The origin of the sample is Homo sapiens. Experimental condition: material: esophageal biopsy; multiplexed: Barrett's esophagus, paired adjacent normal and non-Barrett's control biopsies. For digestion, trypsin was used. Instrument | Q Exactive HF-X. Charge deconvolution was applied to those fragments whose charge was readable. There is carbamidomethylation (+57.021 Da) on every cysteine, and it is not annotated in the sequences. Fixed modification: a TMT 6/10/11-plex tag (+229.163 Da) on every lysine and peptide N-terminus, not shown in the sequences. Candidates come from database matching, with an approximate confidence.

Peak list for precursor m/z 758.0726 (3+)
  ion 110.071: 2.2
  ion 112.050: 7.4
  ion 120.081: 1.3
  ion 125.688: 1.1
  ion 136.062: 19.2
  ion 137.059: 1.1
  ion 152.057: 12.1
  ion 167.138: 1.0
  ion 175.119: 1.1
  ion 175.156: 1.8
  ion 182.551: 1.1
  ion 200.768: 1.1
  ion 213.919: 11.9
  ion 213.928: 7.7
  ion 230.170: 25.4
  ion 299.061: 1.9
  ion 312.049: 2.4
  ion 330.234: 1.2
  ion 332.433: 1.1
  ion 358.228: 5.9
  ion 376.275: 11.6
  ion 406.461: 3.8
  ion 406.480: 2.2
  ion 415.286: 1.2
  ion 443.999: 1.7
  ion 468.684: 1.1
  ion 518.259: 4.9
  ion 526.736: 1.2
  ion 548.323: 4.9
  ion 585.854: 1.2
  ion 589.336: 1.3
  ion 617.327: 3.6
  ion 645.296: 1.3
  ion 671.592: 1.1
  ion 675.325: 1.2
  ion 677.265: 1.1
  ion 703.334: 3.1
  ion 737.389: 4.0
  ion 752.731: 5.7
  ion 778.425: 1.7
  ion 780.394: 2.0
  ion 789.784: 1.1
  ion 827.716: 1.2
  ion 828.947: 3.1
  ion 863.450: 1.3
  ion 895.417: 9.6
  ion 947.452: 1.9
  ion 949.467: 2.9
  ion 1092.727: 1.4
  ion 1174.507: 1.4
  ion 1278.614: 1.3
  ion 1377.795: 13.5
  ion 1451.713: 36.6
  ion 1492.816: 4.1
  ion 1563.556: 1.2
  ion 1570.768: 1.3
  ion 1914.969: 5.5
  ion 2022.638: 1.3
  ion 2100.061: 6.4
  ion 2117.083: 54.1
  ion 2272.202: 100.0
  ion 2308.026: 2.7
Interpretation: QCVYDLCAQKGDK (confident)
Formula: C89[13C]12H165N22[15N]3O29S2 | Calculated monoisotopic mass: 2271.1960 Da | Precursor mass error: -0.0 ppm | Bonds covered: 7 of 12 | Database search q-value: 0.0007 | Source protein: IgGFc-binding protein (FCGBP, Q9Y6R7) | Protein's organism: Homo sapiens | Precursor neutral mass: 2271.196 Da | Residues whose order the peaks leave open: L6-K10, G11-D12
Fragment matches: 230.170 whole tag; 330.234 a1; 358.228 b1; 376.275 y1; 518.259 b2; 548.323 y3; 589.336 a3; 617.327 b3; 780.394 b4; 895.417 b5; 1377.795 y8; 1492.816 y9; 1914.969 y12; 2272.202 precursor